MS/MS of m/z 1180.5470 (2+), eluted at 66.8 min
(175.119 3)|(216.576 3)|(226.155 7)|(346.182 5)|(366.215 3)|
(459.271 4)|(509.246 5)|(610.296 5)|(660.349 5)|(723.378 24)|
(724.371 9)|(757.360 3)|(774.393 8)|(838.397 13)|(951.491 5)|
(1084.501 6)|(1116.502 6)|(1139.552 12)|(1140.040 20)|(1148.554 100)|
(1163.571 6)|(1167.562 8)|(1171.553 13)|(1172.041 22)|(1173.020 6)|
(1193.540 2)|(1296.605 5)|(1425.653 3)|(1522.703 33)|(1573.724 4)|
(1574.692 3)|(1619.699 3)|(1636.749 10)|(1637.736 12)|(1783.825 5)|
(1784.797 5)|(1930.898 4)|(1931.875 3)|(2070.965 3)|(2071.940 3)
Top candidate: KPGM[Oxidation]FFNPEESELDLTYGNR
Match confidence: very high, 99%
Modifications: oxidation on M4
Calculated monoisotopic mass: 2359.0791 Da
Cleavages seen: 17 of 19
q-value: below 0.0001
Assigned peaks:
(175.119 3) [y1]|(216.576 3) [n/a]|(226.155 7) [b2]|(346.182 5) [y3]|(366.215 3) [b4-CH4SO]|
(459.271 4) [n/a]|(509.246 5) [y4]|(610.296 5) [y5]|(660.349 5) [b6-CH4SO]|(723.378 24) [y6]|
(724.371 9) [n/a]|(757.360 3) [n/a]|(774.393 8) [b7-CH4SO]|(838.397 13) [b7]|(951.491 5) [y8]|
(1084.501 6) [b19-H2O++]|(1116.502 6) [y19++]|(1139.552 12) [n/a]|(1140.040 20) [n/a]|(1148.554 100) [precursor-CH4SO++]|
(1163.571 6) [n/a]|(1167.562 8) [y10]|(1171.553 13) [precursor-H2O++]|(1172.041 22) [precursor-NH3++]|(1173.020 6) [n/a]|
(1193.540 2) [b10]|(1296.605 5) [y11]|(1425.653 3) [y12]|(1522.703 33) [b13]|(1573.724 4) [b14-CH4SO]|
(1574.692 3) [n/a]|(1619.699 3) [b14-H2O]|(1636.749 10) [y14]|(1637.736 12) [b14]|(1783.825 5) [y15]|
(1784.797 5) [n/a]|(1930.898 4) [y16]|(1931.875 3) [n/a]|(2070.965 3) [n/a]|(2071.940 3) [b18]

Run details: Biological source: Mus musculus. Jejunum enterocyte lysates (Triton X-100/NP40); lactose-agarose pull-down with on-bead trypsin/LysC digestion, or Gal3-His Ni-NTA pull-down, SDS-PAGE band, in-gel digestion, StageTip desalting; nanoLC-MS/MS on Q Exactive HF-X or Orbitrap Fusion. Conditions of this sample: strain: C57BL/6; material: jejunum enterocytes. Enzymatic digestion was performed using trypsin. The technique used to fragment the peptides was HCD.